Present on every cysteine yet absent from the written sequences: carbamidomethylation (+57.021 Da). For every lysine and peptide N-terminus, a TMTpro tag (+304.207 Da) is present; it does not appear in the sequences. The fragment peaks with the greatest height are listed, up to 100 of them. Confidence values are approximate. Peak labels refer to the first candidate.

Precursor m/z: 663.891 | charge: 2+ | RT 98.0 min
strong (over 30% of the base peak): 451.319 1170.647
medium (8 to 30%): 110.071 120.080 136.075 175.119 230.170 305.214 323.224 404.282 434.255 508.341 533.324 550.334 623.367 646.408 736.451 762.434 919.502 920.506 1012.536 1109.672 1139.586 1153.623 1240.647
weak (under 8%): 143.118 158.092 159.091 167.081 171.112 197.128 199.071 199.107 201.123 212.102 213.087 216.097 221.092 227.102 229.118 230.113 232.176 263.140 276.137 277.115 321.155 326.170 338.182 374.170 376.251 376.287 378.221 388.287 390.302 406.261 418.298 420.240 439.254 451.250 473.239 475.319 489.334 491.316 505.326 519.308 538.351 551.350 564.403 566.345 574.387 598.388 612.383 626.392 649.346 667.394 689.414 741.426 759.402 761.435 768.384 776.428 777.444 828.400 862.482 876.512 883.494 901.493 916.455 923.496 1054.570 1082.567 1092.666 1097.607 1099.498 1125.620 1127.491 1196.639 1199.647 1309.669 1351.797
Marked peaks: y(1) +R (175.12); y(2) +Y (338.18); y(4) +VL (550.33); y(6) +PE (776.43); y(7) +F (923.50); b(1) +V (404.28); b(2) +F (551.35); b(4) +PE (777.44); b(5) +V (876.51); y(1)-NH3 (158.09); y(2)-NH3 (321.16); y(6)-NH3 (759.40); a(1) (376.29); imm F (120.08); imm Y (136.08); intact tag (305.21)
Candidates, best first:
* VFPEVLYR (98%)
Molecular formula: C58[13C]7H100N12[15N]2O15; Monoisotopic mass: 1325.7668 Da; Intensity explained: 20%; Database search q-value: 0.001; Source protein: Leucine-rich repeat-containing protein 40 (Lrrc40, Q9CRC8); Position in protein: 509-516; Taxon: Mus musculus; Measured neutral mass: 1325.767 Da

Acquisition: The sample was prepared from Mus musculus. Recorded for this sample: material: chondrocytes; extract: total protein (unenriched); fraction: 01. Proteins were digested with trypsin. Note that the instrument was Orbitrap Fusion Lumos.